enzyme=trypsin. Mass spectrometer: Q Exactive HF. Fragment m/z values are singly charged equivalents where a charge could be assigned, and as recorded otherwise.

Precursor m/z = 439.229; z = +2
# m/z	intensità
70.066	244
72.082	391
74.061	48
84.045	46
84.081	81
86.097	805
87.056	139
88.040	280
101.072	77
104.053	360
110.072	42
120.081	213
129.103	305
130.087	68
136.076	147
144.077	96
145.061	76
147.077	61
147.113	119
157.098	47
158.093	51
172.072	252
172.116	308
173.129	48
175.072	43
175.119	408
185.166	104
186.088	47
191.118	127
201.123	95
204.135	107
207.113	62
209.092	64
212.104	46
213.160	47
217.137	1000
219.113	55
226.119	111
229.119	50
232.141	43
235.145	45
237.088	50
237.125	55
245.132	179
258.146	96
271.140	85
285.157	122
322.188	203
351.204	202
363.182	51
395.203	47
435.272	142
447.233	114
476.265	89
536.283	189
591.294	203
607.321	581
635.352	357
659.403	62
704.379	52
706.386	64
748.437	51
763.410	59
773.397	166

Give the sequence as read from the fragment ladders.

Neutral mass 876.443 Da (precursor m/z 439.229, 2+).

y-ion series, C-terminus onward, starting at 19.018 (water plus a proton):
y1 175.119: +156.101 = R
y2 322.188: +147.069 = F
y3 435.272: +113.084 = L/I
y4 607.321: +172.049 = D(+57.02)
y5 706.386: +99.065 = V
y6 763.410: +57.024 = G
From the end of the y ladder to the whole peptide (MH+): 114.04 = N

The b ions, taken from the N-terminus, build up from a proton (1.007):
b2 172.072: +171.065 = maybe G + N; order not shown
b3 271.140: +99.068 = V

The assignment is NGVD(cam)IFR, and calculation gives its mass as 876.445 Da. Telling L from I takes more than these masses.

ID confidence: 90%
Peak assignments: 72.082 V immonium; 86.097 L/I immonium; 87.056 a_1; 120.081 F immonium; 144.077 a_2; 158.093 y_1-NH3; 172.072 b_2; 175.119 y_1; 271.140 b_3; 322.188 y_2; 435.272 y_3; 607.321 y_4; 706.386 y_5; 763.410 y_6